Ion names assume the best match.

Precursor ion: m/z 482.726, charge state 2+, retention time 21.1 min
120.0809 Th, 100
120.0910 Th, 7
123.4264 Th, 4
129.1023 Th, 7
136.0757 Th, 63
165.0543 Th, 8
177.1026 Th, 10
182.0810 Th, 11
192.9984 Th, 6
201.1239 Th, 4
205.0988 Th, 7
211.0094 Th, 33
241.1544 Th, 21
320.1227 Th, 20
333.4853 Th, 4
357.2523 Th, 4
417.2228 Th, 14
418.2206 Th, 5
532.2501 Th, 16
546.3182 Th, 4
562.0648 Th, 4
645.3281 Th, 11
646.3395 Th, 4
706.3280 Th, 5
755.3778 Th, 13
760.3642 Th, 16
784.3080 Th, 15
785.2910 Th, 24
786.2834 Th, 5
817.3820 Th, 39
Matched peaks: y(3) +QNR (417.2228) | y(4) +D (532.2501) | y(5) +L (645.3281) | y(6) +D (760.3642) | y(7) +G (817.3820) | b(2) +FG (205.0988) | b(3) +D (320.1227) | a(2) (177.1026) | F immonium (120.0809)
Candidate peptides:
#1 FGDLDQNR - 99%
Molecular formula: C40H61N13O15; Explained intensity: 48%; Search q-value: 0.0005; Organism: Escherichia coli; Residues whose order the peaks leave open: Q6-R8

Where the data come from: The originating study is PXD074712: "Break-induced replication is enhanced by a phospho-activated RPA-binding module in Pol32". The study's record names Escherichia coli and Saccharomyces cerevisiae. Conditions of this sample: material: recombinant Trx-Pol32 RBM (aa 248-264) fusion protein expressed in E. coli; treatment: in vitro kinase reaction with TAP-tagged Cka2. Enzyme: trypsin. Spectra from Orbitrap Exploris 480, fragmentation method HCD.